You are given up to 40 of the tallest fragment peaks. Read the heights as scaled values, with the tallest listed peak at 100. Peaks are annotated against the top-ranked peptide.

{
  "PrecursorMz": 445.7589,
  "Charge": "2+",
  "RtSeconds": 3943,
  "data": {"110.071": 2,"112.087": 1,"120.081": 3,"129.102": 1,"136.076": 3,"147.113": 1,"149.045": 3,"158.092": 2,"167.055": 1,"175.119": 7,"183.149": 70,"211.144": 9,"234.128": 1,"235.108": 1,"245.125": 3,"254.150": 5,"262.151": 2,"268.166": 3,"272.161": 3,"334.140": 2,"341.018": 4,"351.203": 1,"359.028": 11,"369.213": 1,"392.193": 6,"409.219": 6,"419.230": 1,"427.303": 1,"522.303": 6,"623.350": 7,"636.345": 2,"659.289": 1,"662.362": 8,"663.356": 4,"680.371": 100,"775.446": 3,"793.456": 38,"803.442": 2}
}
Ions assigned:
175.119  y1 +R
262.151  y2 +S
409.219  y3 +F
522.303  y4 +I
623.350  y5 +T
680.371  y6 +G
793.456  y7 +I
211.144  b2 +PI
268.166  b3 +G
369.213  b4 +T
158.092  y1-NH3
245.125  y2-NH3
392.193  y3-NH3
662.362  y6-H2O
775.446  y7-H2O
351.203  b4-H2O
183.149  a2
235.108  internal-FS
254.150  internal-IGT-H2O
272.161  internal-IGT
419.230  internal-GTIF
112.087  immonium R-NH3
120.081  immonium F
Peptide call: PIGTIFSR [near certain]
Modified residues: none
Molecular formula: C41H67N11O11
Calculated monoisotopic mass: 889.5022 Da
Mass error: +1.2 ppm
Intensity explained: 88%
Backbone bonds with an ion: 7 of 7
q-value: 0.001
Protein: Chemotaxis protein CheA (GQ588_11660, A0A857DPU8)
Location: 373-380
Taxon: Dehalobacter restrictus
Termini: one end was not made by the enzyme
Order not fixed by the main ion series: none

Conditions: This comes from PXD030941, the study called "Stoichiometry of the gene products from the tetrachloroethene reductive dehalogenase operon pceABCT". Organism: Dehalobacter restrictus. The digesting enzyme was trypsin. The instrument was Orbitrap Exploris 480, and the fragmentation method was HCD.